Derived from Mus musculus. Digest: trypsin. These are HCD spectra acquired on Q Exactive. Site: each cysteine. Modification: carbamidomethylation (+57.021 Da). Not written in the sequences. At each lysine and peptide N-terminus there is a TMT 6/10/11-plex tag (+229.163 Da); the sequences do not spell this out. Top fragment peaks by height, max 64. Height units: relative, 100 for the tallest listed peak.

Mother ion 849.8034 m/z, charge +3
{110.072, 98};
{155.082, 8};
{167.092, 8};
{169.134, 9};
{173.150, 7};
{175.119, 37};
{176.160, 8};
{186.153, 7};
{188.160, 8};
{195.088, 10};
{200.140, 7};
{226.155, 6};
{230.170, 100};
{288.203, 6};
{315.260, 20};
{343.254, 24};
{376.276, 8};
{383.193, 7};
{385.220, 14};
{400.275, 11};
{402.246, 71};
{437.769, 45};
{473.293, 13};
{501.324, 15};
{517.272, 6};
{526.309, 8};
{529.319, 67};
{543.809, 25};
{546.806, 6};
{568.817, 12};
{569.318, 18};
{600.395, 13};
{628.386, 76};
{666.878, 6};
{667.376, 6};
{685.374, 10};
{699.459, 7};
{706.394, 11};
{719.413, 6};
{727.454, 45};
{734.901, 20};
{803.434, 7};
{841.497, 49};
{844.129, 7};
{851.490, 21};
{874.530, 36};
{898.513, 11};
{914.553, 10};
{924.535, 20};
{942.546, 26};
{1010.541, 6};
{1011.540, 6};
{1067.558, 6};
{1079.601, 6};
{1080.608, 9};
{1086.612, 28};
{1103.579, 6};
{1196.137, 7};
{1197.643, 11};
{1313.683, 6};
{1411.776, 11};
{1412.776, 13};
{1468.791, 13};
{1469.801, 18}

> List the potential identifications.
LGEVVNTHGPVEPDKDNIR [firm]

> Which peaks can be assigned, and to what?
immonium H 110.07, int. GP 155.08, int. HG-CO 167.09, y1 175.12, int. HG 195.09, whole tag 230.17, y2 288.20, a1 315.26, b1 343.25, int. GPVE 383.19, y3-NH3 385.22, b2 400.28, y3 402.25, y5 2+ 437.77, int. DK 473.29, a3 501.32, y4 517.27, b3 529.32, y7 2+ 543.81, b9 2+ 568.82, a4 600.40, b4 628.39, b11 2+ 666.88, b11 2+ M+1 667.38, int. PDKD 685.37, a5 699.46, y10 2+ 706.39, b5 727.45, y11 2+ 734.90, y12 2+ 803.43, b6 841.50, p-NH3 3+ 844.13, y5 874.53, a7 914.55, b7-H2O 924.54, b7 942.55, b8 1079.60, y7 1086.61, y8-H2O 1197.64, y10 1411.78, y10 M+1 1412.78, y11 1468.79, y11 M+1 1469.80

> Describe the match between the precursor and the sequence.
Compared with the calculated m/z (849.8026), the error amounts to +1.0 ppm.

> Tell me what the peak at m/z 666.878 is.
That peak, m/z 666.878, is b11 2+: the first 11 residues (LGEVVNTHGPV), charge 2+.

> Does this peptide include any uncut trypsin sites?
Yes, 1: after K15.

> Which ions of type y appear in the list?
y1, y2, y3, y4, y5, y7, y10, y11 and y12.